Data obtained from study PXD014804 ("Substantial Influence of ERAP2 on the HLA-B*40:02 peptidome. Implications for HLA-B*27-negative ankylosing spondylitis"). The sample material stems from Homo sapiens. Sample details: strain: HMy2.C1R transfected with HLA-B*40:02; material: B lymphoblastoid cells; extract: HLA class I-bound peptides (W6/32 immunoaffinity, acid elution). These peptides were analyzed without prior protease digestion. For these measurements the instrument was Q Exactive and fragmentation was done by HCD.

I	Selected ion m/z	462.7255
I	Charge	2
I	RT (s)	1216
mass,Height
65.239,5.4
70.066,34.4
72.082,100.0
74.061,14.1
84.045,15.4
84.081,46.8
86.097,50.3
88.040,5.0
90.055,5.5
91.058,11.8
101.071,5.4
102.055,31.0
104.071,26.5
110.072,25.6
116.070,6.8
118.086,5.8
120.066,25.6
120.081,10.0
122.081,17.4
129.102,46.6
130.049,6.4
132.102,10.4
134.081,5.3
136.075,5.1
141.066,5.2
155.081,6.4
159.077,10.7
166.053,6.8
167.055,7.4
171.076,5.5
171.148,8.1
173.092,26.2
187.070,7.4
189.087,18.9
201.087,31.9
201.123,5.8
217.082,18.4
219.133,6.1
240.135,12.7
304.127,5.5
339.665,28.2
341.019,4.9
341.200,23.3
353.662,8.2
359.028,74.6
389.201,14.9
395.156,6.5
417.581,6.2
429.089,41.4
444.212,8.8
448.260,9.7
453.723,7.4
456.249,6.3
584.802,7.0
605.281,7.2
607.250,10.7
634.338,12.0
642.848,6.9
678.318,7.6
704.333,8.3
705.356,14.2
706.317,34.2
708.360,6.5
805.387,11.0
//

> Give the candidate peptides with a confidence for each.
SESRM(ox)VVT
Estimated confidence: high
Not ruled out: none

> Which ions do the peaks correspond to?
72.082 (immonium V); 74.061 (immonium T); 84.045 (immonium E-H2O); 102.055 (y1-H2O); 120.066 (y1); 189.087 (a2); 201.123 (y2-H2O); 217.082 (b2); 219.133 (y2); 304.127 (b5^2); 353.662 (b6^2); 453.723 (precursor-H2O^2); 607.250 (b5); 678.318 (a6); 706.317 (b6); 708.360 (y6); 805.387 (b7)

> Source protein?
General transcription factor II-I (GTF2I, P78347), residues 17 to 24.